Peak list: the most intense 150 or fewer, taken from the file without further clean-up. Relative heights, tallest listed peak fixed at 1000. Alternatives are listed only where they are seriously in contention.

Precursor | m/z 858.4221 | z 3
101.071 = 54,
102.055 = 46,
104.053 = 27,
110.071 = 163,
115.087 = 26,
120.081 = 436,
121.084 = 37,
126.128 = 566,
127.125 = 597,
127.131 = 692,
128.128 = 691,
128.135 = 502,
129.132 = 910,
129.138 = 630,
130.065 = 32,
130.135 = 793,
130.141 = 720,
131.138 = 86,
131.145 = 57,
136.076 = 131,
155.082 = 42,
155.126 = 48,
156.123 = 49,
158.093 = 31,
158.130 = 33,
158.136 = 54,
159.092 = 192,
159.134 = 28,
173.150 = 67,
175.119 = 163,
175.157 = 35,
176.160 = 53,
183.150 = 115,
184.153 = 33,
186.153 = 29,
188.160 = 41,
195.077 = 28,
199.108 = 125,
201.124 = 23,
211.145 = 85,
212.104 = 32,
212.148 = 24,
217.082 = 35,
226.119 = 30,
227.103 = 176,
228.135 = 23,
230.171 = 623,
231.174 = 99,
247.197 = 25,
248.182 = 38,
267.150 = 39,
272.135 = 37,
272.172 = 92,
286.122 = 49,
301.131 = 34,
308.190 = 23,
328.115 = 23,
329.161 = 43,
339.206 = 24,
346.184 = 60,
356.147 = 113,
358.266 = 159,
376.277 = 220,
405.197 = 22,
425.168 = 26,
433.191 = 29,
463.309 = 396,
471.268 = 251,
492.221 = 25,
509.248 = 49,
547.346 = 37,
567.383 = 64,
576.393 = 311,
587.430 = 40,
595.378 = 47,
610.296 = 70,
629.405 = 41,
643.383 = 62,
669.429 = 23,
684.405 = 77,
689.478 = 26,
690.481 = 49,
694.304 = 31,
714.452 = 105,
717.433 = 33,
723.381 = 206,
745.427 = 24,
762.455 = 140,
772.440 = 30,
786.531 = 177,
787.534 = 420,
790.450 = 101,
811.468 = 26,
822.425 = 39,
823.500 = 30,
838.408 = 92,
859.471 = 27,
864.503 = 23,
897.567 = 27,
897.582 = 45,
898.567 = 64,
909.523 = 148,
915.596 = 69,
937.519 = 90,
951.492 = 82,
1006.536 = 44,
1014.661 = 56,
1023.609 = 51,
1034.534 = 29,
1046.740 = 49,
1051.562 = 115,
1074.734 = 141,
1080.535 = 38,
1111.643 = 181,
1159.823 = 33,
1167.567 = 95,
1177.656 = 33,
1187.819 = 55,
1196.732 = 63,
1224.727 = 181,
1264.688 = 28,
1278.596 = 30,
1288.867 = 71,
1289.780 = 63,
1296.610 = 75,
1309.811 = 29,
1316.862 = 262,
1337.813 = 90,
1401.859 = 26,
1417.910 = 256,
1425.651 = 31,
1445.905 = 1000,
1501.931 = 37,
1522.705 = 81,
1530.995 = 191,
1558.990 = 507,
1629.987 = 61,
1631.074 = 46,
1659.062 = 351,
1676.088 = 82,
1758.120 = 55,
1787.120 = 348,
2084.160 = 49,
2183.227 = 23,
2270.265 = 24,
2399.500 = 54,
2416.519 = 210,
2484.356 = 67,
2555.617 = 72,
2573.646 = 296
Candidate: K(+229.16)PGMFFNPEESELDLTYGNR
Est. probability: 65%
Other candidates: (+229.16)-KPGMFFNPEESELDLTYGNR 30%
These differ only in where the modification sits.
Protein match: Glucose-6-phosphate 1-dehydrogenase (G6PD, P11413); Protein positions: 408-427; Protein's organism: Homo sapiens; Precursor neutral mass: 2572.244 Da
Interpreted peaks (best match):
| m/z | ion |
|---|---|
| 102.055 | E immonium |
| 104.053 | M immonium |
| 120.081 | F immonium |
| 121.084 | F immonium isotope |
| 126.128 | reporter ion |
| 127.125 | reporter ion |
| 127.131 | reporter ion |
| 128.128 | reporter ion |
| 128.135 | reporter ion |
| 129.132 | reporter ion |
| 129.138 | reporter ion |
| 130.135 | reporter ion |
| 130.141 | reporter ion |
| 131.138 | reporter ion |
| 131.145 | reporter ion |
| 136.076 | Y immonium |
| 158.093 | y1-NH3 |
| 175.119 | y1 |
| 230.171 | whole tag |
| 231.174 | whole tag isotope |
| 272.135 | y2-NH3 |
| 329.161 | y3-NH3 |
| 346.184 | y3 |
| 492.221 | y4-NH3 |
| 509.248 | y4 |
| 610.296 | y5 |
| 643.383 | b4 |
| 723.381 | y6 |
| 762.455 | a5 |
| 772.440 | b5-H2O |
| 790.450 | b5 |
| 838.408 | y7 |
| 909.523 | a6 |
| 937.519 | b6 |
| 951.492 | y8 |
| 1034.534 | b7-NH3 |
| 1051.562 | b7 |
| 1080.535 | y9 |
| 1167.567 | y10 |
| 1278.596 | y11-H2O |
| 1296.610 | y11 |
| 1425.651 | y12 |
| 1522.705 | y13 |

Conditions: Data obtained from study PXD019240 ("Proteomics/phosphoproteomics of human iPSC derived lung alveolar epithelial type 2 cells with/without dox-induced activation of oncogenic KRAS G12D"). The sample is from Homo sapiens. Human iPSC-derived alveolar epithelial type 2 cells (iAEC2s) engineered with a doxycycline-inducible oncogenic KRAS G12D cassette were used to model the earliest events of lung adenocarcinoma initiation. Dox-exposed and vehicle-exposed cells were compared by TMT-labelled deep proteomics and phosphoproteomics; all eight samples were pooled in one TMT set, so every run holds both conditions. Sample details: strain: iPSC line with NKX2-1 GFP and SFTPC tdTomato reporters; material: iPSC-derived alveolar epithelial type 2 cells; genotype: doxycycline-inducible KRAS G12D in AAVS1; extract: whole proteome; tmt mix: doxycycline vs vehicle. The proteins underwent trypsin digestion. Tandem mass spectra were obtained on Q Exactive HF-X. Multiply charged fragments may be listed at their singly charged m/z, since the data were charge-deconvoluted.